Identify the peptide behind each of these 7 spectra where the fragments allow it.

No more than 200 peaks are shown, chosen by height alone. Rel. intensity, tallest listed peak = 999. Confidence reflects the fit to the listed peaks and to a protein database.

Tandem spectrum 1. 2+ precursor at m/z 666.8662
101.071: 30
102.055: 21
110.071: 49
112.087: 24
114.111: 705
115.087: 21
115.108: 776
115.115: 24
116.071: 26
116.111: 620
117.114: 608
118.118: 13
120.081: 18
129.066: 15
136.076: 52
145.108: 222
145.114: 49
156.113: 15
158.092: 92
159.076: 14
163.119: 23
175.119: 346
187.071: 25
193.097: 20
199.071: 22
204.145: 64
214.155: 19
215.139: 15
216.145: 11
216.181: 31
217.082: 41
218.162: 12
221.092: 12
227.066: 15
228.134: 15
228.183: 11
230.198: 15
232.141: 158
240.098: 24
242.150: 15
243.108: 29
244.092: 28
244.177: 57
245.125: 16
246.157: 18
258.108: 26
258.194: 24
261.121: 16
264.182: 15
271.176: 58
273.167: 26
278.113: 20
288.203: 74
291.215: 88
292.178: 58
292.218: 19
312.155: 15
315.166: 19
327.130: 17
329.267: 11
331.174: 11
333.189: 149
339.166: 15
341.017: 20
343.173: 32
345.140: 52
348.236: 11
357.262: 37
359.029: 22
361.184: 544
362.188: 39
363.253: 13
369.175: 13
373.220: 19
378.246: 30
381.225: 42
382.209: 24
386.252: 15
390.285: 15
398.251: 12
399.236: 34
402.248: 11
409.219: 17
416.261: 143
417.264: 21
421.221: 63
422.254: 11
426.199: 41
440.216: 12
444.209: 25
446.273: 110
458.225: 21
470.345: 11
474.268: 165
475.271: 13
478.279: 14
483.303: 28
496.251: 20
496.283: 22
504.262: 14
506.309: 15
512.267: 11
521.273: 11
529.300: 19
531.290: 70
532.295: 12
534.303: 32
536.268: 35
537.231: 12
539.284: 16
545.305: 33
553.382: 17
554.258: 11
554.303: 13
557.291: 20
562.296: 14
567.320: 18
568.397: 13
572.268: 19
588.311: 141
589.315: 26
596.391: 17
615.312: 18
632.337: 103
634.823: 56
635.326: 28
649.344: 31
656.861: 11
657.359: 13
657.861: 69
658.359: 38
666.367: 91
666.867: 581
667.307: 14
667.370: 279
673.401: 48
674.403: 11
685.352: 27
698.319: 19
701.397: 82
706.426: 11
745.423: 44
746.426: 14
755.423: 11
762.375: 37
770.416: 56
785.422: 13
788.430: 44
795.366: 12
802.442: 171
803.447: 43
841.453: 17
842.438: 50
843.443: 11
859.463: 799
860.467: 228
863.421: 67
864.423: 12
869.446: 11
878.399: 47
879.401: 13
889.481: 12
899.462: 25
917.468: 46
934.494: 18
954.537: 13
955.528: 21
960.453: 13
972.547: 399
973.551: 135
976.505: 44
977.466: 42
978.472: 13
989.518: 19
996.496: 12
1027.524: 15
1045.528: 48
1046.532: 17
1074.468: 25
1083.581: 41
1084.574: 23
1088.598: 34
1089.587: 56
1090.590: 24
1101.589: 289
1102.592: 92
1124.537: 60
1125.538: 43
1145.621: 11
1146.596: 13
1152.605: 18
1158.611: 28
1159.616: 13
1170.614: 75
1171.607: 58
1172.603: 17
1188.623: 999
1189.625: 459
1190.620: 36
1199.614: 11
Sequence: [iTRAQ4plex]-SEIGGLSEQIR, near certain, 99%
Ion assignments: 101.071 (imm(Q)); 102.055 (imm(E)); 112.087 (imm(R-NH3)); 114.111 (tag reporter); 115.108 (tag reporter); 115.115 (tag reporter); 116.111 (tag reporter); 117.114 (tag reporter); 118.118 (tag reporter iso1); 145.108 (intact tag); 158.092 (y1-NH3); 175.119 (y1); 199.071 (int SE-H2O); 204.145 (a1); 214.155 (int QI-CO); 217.082 (int SE); 228.134 (int IGG); 232.141 (b1); 240.098 (int EQ-H2O); 242.150 (int QI); 258.108 (int EQ); 271.176 (y2-NH3); 288.203 (y2); 315.166 (int GGLS); 327.130 (int SEQ-H2O); 333.189 (a2); 343.173 (b2-H2O); 345.140 (int SEQ); 361.184 (b2); 362.188 (b2 iso1); 398.251 (y3-H2O); 399.236 (y3-NH3); 416.261 (y3); 417.264 (y3 iso1); 446.273 (a3); 458.225 (int LSEQ); 474.268 (b3); 475.271 (b3 iso1); 531.290 (b4); 532.295 (b4 iso1); 545.305 (y4); 588.311 (b5); 589.315 (b5 iso1); 615.312 (y5-NH3); 632.337 (y5); 657.861 (precursor-H2O(2+)); 658.359 (precursor-H2O(2+) iso1); 666.867 (precursor(2+)); 667.370 (precursor(2+) iso1); 673.401 (a6); 674.403 (a6 iso1); 701.397 (b6); 745.423 (y6); 746.426 (y6 iso1); 770.416 (b7-H2O); 785.422 (y7-NH3); 788.430 (b7); 802.442 (y7); 803.447 (y7 iso1); 841.453 (y8-H2O); 842.438 (y8-NH3); 843.443 (y8-NH3 iso1); 859.463 (y8); 860.467 (y8 iso1); 889.481 (a8); 899.462 (b8-H2O); 917.468 (b8); 954.537 (y9-H2O); 955.528 (y9-NH3); 972.547 (y9); 973.551 (y9 iso1); 1027.524 (b9-H2O); 1045.528 (b9); 1046.532 (b9 iso1); 1083.581 (y10-H2O); 1101.589 (y10); 1102.592 (y10 iso1); 1158.611 (b10); 1159.616 (b10 iso1)

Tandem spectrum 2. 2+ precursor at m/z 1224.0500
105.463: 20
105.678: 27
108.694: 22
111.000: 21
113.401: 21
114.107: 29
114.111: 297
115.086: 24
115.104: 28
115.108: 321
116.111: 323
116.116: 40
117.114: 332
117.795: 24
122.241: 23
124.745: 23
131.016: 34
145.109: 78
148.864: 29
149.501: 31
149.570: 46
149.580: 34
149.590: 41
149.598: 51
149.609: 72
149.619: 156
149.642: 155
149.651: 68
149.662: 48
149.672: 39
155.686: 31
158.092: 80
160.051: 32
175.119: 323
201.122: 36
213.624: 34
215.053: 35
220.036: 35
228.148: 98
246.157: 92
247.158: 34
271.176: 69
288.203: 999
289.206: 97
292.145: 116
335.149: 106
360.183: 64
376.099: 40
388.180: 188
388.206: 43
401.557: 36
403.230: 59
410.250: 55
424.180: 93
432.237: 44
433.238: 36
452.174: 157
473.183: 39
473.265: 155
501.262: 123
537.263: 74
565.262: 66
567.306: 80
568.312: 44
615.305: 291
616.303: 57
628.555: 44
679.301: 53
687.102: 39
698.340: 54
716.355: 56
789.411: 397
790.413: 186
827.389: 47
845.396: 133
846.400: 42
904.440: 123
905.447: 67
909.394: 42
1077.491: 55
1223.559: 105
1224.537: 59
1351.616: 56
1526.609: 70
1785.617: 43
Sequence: [iTRAQ4plex]-M[Oxidation]C[Carbamidomethyl]INTEWGAFGDDGSLEDIR via the M+1 peak, near certain, 99%
Ion assignments: 114.107 (tag reporter); 114.111 (tag reporter); 115.104 (tag reporter); 115.108 (tag reporter); 116.111 (tag reporter); 116.116 (tag reporter); 117.114 (tag reporter); 145.109 (intact tag); 158.092 (y1-NH3); 175.119 (y1); 201.122 (int SL); 271.176 (y2-NH3); 288.203 (y2); 289.206 (y2 iso1); 292.145 (b1); 388.180 (b2-CH4SO); 403.230 (y3); 424.180 (a2); 452.174 (b2); 501.262 (b3-CH4SO); 537.263 (a3); 565.262 (b3); 615.305 (b4-CH4SO); 616.303 (b4-CH4SO iso1); 679.301 (b4); 716.355 (b5-CH4SO); 789.411 (y7); 790.413 (y7 iso1); 845.396 (b6-CH4SO); 846.400 (b6-CH4SO iso1); 904.440 (y8); 905.447 (y8 iso1); 909.394 (b6); 1351.616 (y13)

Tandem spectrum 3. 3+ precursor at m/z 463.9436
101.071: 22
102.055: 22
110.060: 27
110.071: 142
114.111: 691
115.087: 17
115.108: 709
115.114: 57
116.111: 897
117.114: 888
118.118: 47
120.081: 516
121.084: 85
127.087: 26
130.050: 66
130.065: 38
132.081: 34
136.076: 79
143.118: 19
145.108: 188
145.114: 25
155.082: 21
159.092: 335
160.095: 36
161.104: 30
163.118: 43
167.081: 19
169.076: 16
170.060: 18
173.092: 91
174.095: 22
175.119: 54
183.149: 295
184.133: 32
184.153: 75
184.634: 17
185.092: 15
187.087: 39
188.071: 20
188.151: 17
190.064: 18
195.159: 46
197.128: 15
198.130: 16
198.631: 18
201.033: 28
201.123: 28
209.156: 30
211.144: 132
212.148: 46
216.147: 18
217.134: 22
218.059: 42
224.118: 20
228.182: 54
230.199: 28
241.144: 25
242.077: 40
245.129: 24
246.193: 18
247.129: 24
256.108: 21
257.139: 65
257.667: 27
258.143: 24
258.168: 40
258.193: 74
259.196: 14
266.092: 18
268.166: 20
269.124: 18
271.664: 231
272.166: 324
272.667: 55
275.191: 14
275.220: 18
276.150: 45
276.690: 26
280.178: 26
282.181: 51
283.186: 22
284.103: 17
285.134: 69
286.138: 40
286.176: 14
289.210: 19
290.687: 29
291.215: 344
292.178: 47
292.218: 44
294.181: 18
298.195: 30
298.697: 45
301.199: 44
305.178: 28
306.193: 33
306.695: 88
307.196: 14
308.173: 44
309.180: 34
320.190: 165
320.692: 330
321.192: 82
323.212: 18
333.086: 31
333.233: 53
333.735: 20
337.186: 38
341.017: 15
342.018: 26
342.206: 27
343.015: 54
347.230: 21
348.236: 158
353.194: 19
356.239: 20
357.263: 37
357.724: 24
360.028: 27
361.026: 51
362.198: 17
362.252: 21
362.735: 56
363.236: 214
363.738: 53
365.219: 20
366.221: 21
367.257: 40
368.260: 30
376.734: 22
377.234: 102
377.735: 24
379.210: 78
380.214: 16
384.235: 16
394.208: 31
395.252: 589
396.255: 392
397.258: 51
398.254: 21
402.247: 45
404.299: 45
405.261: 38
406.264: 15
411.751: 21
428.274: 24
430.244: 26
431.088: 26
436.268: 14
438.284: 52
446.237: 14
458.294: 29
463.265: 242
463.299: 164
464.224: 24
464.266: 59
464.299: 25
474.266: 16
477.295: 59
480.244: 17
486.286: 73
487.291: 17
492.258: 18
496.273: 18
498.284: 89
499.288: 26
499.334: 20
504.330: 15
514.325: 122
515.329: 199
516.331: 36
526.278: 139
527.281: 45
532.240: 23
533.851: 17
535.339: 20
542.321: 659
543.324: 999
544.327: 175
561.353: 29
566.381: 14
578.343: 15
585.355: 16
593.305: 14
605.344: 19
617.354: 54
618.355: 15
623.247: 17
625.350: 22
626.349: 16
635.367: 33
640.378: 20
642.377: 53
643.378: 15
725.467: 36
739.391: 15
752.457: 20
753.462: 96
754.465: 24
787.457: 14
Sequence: [iTRAQ4plex]-MPLVGLGTWK[iTRAQ4plex], toss-up, 45%
Ion assignments: 114.111 (tag reporter); 115.108 (tag reporter); 115.114 (tag reporter); 116.111 (tag reporter); 117.114 (tag reporter); 118.118 (tag reporter iso1); 145.108 (intact tag); 159.092 (imm(W)); 160.095 (imm(W) iso1); 276.150 (b1); 291.215 (y1); 292.218 (y1 iso1); 458.294 (a3); 477.295 (y2); 486.286 (b3); 487.291 (b3 iso1); 578.343 (y3); 585.355 (b4); 617.354 (y4-H2O); 618.355 (y4-H2O iso1); 635.367 (y4); 642.377 (b5); 643.378 (b5 iso1); 787.457 (y6-H2O)

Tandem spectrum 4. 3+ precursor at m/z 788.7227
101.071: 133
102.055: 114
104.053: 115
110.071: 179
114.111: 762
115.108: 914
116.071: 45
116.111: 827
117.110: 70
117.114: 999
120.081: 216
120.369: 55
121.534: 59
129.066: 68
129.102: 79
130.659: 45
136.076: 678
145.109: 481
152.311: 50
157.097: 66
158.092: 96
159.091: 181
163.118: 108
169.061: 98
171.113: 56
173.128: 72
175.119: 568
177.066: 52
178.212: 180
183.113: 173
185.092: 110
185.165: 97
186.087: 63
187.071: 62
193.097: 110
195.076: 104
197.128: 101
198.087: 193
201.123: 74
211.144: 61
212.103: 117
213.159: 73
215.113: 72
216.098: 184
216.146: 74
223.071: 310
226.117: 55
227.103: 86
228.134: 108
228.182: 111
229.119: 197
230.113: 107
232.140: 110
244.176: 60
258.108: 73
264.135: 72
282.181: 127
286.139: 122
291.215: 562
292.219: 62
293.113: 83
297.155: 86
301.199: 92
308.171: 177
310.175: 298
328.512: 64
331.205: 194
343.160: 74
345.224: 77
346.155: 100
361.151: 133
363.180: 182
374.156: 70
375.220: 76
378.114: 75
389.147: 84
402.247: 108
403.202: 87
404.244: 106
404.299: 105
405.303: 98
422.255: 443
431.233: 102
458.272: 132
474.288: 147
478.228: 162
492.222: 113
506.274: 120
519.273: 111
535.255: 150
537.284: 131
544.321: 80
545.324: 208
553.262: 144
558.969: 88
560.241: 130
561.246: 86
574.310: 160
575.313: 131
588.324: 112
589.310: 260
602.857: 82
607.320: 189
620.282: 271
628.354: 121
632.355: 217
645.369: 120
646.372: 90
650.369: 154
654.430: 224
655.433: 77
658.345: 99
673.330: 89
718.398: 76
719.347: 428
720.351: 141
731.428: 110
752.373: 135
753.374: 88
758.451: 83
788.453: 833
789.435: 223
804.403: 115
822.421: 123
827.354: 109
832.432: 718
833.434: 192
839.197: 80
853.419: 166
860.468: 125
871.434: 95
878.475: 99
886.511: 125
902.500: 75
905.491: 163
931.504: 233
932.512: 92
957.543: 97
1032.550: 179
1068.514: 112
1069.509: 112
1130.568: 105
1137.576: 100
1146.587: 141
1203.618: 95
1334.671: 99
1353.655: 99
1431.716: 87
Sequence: [iTRAQ4plex]-YPTTYTQSMNTVLVQEMGR via the M+1 peak, near certain, 99%
Ion assignments: 101.071 (imm(Q)); 102.055 (imm(E)); 104.053 (imm(M)); 114.111 (tag reporter); 115.108 (tag reporter); 116.111 (tag reporter); 117.110 (tag reporter); 117.114 (tag reporter); 136.076 (imm(Y)); 145.109 (intact tag); 158.092 (y1-NH3); 175.119 (y1); 215.113 (y2-NH3); 232.140 (y2); 308.171 (b1); 346.155 (y3-NH3); 363.180 (y3); 389.147 (int QEM); 492.222 (y4); 506.274 (b3); 589.310 (b4-H2O); 607.320 (b4); 620.282 (y5); 719.347 (y6); 720.351 (y6 iso1); 752.373 (b5-H2O); 753.374 (b5-H2O iso1); 832.432 (y7); 833.434 (y7 iso1); 853.419 (b6-H2O); 871.434 (b6); 931.504 (y8); 932.512 (y8 iso1); 1032.550 (y9); 1068.514 (b8-H2O); 1069.509 (b8-H2O iso1); 1146.587 (y10)

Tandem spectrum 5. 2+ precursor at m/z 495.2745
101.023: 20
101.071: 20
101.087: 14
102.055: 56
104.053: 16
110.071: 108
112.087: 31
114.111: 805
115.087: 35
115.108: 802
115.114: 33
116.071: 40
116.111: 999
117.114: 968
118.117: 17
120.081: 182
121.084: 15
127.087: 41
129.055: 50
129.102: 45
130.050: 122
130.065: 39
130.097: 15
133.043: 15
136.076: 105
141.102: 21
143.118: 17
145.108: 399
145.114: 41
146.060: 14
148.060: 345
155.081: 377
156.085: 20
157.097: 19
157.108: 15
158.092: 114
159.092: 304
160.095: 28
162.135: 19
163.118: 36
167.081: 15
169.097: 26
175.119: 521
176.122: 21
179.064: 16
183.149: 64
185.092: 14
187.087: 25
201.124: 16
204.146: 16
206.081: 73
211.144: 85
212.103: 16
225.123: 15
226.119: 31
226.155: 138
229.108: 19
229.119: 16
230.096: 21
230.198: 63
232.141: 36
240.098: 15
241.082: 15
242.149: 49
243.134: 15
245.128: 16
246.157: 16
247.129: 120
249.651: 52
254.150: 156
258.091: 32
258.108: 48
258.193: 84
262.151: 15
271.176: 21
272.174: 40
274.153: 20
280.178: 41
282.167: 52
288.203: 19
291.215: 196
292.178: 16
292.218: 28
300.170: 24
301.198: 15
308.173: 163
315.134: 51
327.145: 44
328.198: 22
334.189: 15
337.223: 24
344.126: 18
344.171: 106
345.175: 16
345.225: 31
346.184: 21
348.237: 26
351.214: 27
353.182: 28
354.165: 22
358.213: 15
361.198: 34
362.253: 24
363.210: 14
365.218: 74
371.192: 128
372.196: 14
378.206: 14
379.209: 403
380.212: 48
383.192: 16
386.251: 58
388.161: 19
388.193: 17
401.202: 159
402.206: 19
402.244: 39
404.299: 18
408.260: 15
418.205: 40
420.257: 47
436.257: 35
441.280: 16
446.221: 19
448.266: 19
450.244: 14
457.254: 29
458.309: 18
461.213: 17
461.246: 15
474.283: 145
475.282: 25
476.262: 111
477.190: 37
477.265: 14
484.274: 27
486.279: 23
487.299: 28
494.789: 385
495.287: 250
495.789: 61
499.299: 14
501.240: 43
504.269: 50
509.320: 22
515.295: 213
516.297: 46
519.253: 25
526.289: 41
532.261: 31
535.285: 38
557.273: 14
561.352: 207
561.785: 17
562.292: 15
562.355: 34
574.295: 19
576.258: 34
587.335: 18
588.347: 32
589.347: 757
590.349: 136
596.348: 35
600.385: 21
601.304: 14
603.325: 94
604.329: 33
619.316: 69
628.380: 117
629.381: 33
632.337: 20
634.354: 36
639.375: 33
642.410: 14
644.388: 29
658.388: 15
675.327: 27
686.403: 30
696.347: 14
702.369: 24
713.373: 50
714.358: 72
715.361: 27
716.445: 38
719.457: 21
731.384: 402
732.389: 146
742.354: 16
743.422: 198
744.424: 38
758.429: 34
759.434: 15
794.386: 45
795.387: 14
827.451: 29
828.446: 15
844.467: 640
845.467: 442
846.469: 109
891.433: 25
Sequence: [iTRAQ4plex]-YAPLPGVE, near certain, 99%
Ion assignments: 102.055 (imm(E)); 114.111 (tag reporter); 115.108 (tag reporter); 115.114 (tag reporter); 116.111 (tag reporter); 117.114 (tag reporter); 118.117 (tag reporter iso1); 130.050 (y1-H2O); 136.076 (imm(Y)); 145.108 (intact tag); 148.060 (y1); 229.119 (y2-H2O); 247.129 (y2); 254.150 (int PGV); 280.178 (a1); 308.173 (b1); 351.214 (a2); 361.198 (b2-H2O); 365.218 (int PLPG); 379.209 (b2); 380.212 (b2 iso1); 383.192 (y4-H2O); 401.202 (y4); 402.206 (y4 iso1); 448.266 (a3); 476.262 (b3); 477.265 (b3 iso1); 561.352 (a4); 562.355 (a4 iso1); 589.347 (b4); 590.349 (b4 iso1); 686.403 (b5); 743.422 (b6); 744.424 (b6 iso1)

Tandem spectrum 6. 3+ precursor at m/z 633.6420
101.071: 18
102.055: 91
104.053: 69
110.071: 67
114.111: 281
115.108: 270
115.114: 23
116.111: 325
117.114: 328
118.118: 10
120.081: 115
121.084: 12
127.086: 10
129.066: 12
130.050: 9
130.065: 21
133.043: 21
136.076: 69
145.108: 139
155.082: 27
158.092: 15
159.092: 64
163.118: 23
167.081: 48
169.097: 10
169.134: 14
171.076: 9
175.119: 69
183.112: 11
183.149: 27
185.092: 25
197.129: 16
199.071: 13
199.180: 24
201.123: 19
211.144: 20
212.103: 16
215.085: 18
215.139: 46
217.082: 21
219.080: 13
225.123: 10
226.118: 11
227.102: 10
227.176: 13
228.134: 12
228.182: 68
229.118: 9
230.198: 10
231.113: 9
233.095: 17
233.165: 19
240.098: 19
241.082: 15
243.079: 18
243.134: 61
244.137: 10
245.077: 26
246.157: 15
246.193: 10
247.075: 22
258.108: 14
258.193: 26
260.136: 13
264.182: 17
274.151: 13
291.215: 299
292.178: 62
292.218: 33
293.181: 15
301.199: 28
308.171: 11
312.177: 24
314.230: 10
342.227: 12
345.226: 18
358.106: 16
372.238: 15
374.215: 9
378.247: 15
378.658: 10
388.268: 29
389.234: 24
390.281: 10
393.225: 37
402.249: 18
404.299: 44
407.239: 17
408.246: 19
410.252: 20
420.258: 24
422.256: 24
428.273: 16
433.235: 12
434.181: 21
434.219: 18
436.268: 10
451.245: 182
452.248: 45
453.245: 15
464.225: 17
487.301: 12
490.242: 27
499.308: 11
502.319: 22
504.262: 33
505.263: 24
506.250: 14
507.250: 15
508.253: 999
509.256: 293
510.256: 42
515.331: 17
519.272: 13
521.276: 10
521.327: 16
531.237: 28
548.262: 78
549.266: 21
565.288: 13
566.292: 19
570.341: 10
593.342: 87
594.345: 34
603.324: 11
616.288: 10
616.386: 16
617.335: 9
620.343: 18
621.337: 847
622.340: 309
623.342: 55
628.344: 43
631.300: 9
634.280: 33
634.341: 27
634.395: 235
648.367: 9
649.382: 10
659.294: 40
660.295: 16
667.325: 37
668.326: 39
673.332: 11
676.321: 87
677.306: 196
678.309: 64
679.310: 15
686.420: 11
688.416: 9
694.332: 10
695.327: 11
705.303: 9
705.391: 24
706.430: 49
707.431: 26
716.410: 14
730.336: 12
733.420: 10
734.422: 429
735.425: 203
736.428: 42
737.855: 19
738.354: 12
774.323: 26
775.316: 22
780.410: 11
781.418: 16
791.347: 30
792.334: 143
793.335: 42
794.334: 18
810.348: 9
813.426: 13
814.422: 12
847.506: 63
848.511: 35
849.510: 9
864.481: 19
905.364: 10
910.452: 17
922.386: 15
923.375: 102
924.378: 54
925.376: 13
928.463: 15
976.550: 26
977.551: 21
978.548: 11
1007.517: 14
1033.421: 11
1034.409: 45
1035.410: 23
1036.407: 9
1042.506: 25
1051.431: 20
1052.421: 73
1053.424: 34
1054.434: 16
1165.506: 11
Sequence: [iTRAQ4plex]-FTDLLLEMDEN[Ammonia-loss]C[Carbamidomethyl]K[iTRAQ4plex], likely, 75%
Ion assignments: 102.055 (imm(E)); 104.053 (imm(M)); 114.111 (tag reporter); 115.108 (tag reporter); 115.114 (tag reporter); 116.111 (tag reporter); 117.114 (tag reporter); 118.118 (tag reporter iso1); 120.081 (imm(F)); 121.084 (imm(F) iso1); 133.043 (imm(C(cam))); 145.108 (intact tag); 199.071 (int TD-H2O); 199.180 (int LL-CO); 201.123 (int DL-CO); 215.139 (int LE-CO); 217.082 (int TD); 219.080 (int MD-CO); 225.123 (int LE-H2O); 227.176 (int LL); 229.118 (int DL); 243.134 (int LE); 244.137 (int LE iso1); 245.077 (int DE); 247.075 (int MD); 264.182 (a1); 291.215 (y1); 292.178 (b1); 292.218 (y1 iso1); 293.181 (b1 iso1); 393.225 (b2); 433.235 (y2-H2O); 434.219 (y2-NH3); 451.245 (y2); 452.248 (y2 iso1); 490.242 (b3-H2O); 508.253 (b3); 509.256 (b3 iso1); 510.256 (b3 iso2); 531.237 (y3-NH3); 548.262 (y3); 549.266 (y3 iso1); 593.342 (a4); 594.345 (a4 iso1); 603.324 (b4-H2O); 621.337 (b4); 622.340 (b4 iso1); 623.342 (b4 iso2); 659.294 (y4-H2O); 660.295 (y4-H2O iso1); 677.306 (y4); 678.309 (y4 iso1); 679.310 (y4 iso2); 706.430 (a5); 707.431 (a5 iso1); 716.410 (b5-H2O); 734.422 (b5); 735.425 (b5 iso1); 736.428 (b5 iso2); 774.323 (y5-H2O); 792.334 (y5); 793.335 (y5 iso1); 794.334 (y5 iso2); 847.506 (b6); 848.511 (b6 iso1); 849.510 (b6 iso2); 905.364 (y6-H2O); 923.375 (y6); 924.378 (y6 iso1); 925.376 (y6 iso2); 976.550 (b7); 977.551 (b7 iso1); 978.548 (b7 iso2); 1034.409 (y7-H2O); 1035.410 (y7-H2O iso1); 1036.407 (y7-H2O iso2); 1052.421 (y7); 1053.424 (y7 iso1); 1054.434 (y7 iso2); 1165.506 (y8)

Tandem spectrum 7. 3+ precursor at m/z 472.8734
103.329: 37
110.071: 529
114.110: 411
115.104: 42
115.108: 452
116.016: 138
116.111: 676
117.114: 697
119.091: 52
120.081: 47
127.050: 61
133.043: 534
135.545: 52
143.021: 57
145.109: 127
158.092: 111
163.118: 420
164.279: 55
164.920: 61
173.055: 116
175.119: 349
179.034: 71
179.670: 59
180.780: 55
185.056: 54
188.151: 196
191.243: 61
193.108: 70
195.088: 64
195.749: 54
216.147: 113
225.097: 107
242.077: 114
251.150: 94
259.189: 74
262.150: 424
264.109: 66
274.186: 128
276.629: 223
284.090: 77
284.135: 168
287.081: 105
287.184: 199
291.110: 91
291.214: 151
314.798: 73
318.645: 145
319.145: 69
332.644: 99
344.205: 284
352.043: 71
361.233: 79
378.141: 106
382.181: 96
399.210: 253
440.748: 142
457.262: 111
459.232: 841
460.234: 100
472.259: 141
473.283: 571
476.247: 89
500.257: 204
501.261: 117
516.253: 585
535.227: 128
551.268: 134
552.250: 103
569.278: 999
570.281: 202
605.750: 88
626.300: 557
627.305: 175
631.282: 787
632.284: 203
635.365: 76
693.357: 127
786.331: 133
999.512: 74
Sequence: [iTRAQ4plex]-AAGDGDC[Carbamidomethyl]GS[Dehydrated]THSR, very likely, 85%
Ion assignments: 110.071 (imm(H)); 114.110 (tag reporter); 115.104 (tag reporter); 115.108 (tag reporter); 116.111 (tag reporter); 117.114 (tag reporter); 127.050 (int GS[Dehydrated]); 133.043 (imm(C(cam))); 145.109 (intact tag); 158.092 (y1-NH3); 173.055 (int GD); 175.119 (y1); 188.151 (a1); 216.147 (b1); 225.097 (int HS); 259.189 (a2); 262.150 (y2); 276.629 (y5-NH3(2+)); 287.081 (int C[Carbamidomethyl]GS[Dehydrated]); 287.184 (b2); 344.205 (b3); 382.181 (y3-NH3); 399.210 (y3); 459.232 (b4); 460.234 (b4 iso1); 500.257 (y4); 501.261 (y4 iso1); 516.253 (b5); 551.268 (y5-H2O); 552.250 (y5-NH3); 569.278 (y5); 570.281 (y5 iso1); 626.300 (y6); 627.305 (y6 iso1); 631.282 (b6); 632.284 (b6 iso1); 786.331 (y7)

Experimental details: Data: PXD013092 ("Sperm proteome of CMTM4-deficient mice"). The sample is from Mus musculus. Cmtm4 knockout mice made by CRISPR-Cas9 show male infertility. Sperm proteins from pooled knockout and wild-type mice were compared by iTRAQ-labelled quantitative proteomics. Recorded for this sample: material: sperm; itraq mix: Cmtm4 knockout and wild type. The proteins were cleaved with trypsin. For these measurements the instrument was Q Exactive.